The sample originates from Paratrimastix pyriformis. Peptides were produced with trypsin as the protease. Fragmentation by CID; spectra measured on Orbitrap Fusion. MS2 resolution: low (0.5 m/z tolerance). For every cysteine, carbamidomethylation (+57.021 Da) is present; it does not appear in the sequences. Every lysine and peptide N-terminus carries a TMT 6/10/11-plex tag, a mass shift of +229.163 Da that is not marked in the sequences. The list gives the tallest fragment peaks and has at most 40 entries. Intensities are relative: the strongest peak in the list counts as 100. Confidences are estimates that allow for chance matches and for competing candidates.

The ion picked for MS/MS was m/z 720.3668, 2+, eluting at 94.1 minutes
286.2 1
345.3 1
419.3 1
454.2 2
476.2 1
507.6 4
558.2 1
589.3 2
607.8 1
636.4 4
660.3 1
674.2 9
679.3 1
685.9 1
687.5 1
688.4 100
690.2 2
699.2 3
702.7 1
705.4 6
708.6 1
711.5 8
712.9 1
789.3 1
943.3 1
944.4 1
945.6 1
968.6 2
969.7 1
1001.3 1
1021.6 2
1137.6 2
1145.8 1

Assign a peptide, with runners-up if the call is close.
#1 DMIVM(+15.99)GEMIR (0.90)

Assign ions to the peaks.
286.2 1 unknown
345.3 1 unknown
419.3 1 y3
454.2 2 unknown
476.2 1 unknown
507.6 4 unknown
558.2 1 unknown
589.3 2 unknown
607.8 1 unknown
636.4 4 unknown
660.3 1 unknown
674.2 9 unknown
679.3 1 unknown
685.9 1 unknown
687.5 1 unknown
688.4 100 b4
690.2 2 unknown
699.2 3 unknown
702.7 1 unknown
705.4 6 unknown
708.6 1 unknown
711.5 8 precursor-H2O^2
712.9 1 unknown
789.3 1 unknown
943.3 1 unknown
944.4 1 unknown
945.6 1 unknown
968.6 2 unknown
969.7 1 unknown
1001.3 1 unknown
1021.6 2 unknown
1137.6 2 unknown
1145.8 1 unknown

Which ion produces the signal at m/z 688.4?
m/z 688.4 = b4; the first 4 residues (DMIV), charge 1+.

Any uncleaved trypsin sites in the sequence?
No.

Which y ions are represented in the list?
y3.